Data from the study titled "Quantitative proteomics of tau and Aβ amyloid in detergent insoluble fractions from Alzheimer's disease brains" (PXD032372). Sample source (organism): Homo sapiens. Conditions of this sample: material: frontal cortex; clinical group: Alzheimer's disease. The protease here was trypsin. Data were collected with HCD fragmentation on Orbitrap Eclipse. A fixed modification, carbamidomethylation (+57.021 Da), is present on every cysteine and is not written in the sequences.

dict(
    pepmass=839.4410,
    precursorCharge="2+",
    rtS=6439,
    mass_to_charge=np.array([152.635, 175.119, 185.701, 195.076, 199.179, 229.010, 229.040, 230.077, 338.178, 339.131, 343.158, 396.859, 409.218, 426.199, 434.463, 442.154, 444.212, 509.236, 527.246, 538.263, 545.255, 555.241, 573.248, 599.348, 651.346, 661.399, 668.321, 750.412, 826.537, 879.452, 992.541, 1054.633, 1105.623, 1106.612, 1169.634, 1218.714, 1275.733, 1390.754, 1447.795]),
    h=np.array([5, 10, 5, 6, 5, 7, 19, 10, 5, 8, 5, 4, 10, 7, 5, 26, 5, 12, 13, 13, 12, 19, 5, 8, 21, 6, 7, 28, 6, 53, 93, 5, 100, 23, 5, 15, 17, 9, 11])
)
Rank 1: ETGN(deam)GIILEVLEAYR (confidence 98%)
Mods: deamidation on N4
Molecular formula: C74H120N18O26
Mass error: +3.2 ppm
Intensity explained: 75%
Bond coverage: 13 of 14
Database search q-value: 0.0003
Protein: Protein piccolo (PCLO, Q9Y6V0)
Location: 2307-2321
Organism: Homo sapiens
Measured neutral mass: 1676.867 Da
Residues the ladder does not order: E1-T2
What each peak is:
y1 175.12
y2 338.18
y3 409.22
y4 538.26
y5 651.35
y6 750.41
y7 879.45
y8 992.54
y9 1105.62
y10 1218.71
y11 1275.73
y12 1390.75
y13 1447.80
b6 573.25
b5-18 442.15
b6-18 555.24
b7-18 668.32
a6 545.26
int(GN(deam)G) 230.08
int(GN(deam)GI) 343.16